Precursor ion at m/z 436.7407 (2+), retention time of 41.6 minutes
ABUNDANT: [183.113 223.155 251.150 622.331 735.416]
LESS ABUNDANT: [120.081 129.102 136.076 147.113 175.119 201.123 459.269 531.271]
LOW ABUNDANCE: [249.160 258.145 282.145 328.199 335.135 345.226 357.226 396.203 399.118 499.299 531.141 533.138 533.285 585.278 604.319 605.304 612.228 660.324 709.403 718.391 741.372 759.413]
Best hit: HLYNGLR (near certain)
Error: +0.5 ppm
Explained intensity: 65%
Bond coverage: 6 of 6
Organism: Homo sapiens
Fragment assignments: 175.12: y1, 345.23: y3, 459.27: y4, 622.33: y5, 735.42: y6, 251.15: b2, 585.28: b5, 328.20: y3-NH3, 605.30: y5-NH3, 718.39: y6-NH3, 396.20: b3-H2O, 223.16: a2, 335.14: internal YNG, 136.08: Imm-Y

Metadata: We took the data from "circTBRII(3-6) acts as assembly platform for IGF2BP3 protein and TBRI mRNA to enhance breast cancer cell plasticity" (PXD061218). Sample organism: Homo sapiens. Sample conditions: strain: MDA-MB-231; material: cell lysate; extract: RNA pull-down with biotinylated antisense probe, on-bead tryptic digest. The digesting enzyme was trypsin. Tandem mass spectra were obtained on Orbitrap Exploris 480 by means of HCD fragmentation.